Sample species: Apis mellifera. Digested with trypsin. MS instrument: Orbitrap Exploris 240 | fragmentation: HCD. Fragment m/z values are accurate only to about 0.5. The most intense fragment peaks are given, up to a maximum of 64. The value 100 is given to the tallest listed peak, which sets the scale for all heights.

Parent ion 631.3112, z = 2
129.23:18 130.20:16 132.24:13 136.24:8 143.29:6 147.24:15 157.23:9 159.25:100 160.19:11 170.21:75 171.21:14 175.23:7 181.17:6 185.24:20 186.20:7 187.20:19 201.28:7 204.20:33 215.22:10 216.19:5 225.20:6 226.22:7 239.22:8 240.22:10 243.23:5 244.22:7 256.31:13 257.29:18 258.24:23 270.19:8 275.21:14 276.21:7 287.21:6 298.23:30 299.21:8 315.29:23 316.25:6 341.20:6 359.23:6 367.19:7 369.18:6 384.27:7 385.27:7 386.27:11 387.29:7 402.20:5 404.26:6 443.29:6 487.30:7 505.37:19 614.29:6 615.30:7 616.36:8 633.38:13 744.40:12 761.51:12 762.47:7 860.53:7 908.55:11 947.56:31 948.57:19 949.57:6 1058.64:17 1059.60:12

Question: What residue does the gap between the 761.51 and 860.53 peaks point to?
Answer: The step is 99.02; valine (V) has residue mass 99.07 and matches it.

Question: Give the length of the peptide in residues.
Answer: 10 residues long.

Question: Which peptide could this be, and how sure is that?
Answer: WQSVQQTEQK, 0.99

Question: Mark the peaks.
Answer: 129.23 y1-H2O, 147.24 y1, 257.29 y2-H2O, 258.24 y2-NH3, 275.21 y2, 287.21 a2, 298.23 b2-NH3, 315.29 b2, 384.27 b3-H2O, 386.27 y3-H2O, 402.20 b3, 404.26 y3, 487.30 y4-H2O, 505.37 y4, 616.36 y5-NH3, 633.38 y5, 744.40 y6-NH3, 761.51 y6, 762.47 y6 isotope, 860.53 y7, 947.56 y8, 948.57 y8 isotope, 1058.64 y9-NH3, 1059.60 y9-NH3 isotope